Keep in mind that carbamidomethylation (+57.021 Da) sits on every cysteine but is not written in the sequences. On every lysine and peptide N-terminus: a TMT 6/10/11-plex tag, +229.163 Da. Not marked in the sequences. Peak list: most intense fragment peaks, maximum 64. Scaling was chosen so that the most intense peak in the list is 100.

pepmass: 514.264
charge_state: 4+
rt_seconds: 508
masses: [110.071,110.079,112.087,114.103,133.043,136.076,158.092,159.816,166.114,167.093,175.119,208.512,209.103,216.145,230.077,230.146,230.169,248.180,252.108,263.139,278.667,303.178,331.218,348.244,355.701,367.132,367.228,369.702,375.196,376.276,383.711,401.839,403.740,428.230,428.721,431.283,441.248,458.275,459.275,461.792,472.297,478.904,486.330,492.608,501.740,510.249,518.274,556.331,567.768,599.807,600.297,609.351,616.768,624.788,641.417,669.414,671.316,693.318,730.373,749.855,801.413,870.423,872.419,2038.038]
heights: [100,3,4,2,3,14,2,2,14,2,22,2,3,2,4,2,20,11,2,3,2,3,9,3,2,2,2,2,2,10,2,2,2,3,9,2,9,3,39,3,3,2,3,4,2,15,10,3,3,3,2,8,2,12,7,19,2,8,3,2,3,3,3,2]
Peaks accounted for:
110.071  Imm-H
459.275  b2
175.119  y1
230.169  whole tag
669.414  b4
510.249  y9 2+
136.076  Imm-Y
166.114  y2 2+
624.788  y11 2+
518.274  b7 2+
428.721  y8 2+
331.218  b1
693.318  y12 2+
641.417  a4
230.077  internal-ND
112.087  Imm-R-NH3
556.331  b3
567.768  y10 2+
599.807  b8 2+
403.740  b5 2+
252.108  internal-HN
671.316  y6-NH3
158.092  y1-NH3
749.855  y13 2+
431.283  a2
501.740  y9-NH3 2+
Putative peptide: TQPLHNDYPAANGDRR (99%)
Modifications: only the fixed ones
Calculated mass: 2053.0292 Da
Intensity explained: 73%
Bonds covered: 10 of 15
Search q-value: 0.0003
Order taken from the database: P9-D14

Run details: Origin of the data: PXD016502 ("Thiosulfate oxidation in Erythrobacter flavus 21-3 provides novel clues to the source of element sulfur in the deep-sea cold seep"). Derived from Qipengyuania flava. Digested with trypsin. For these measurements the instrument was Q Exactive Plus and fragmentation was done by HCD.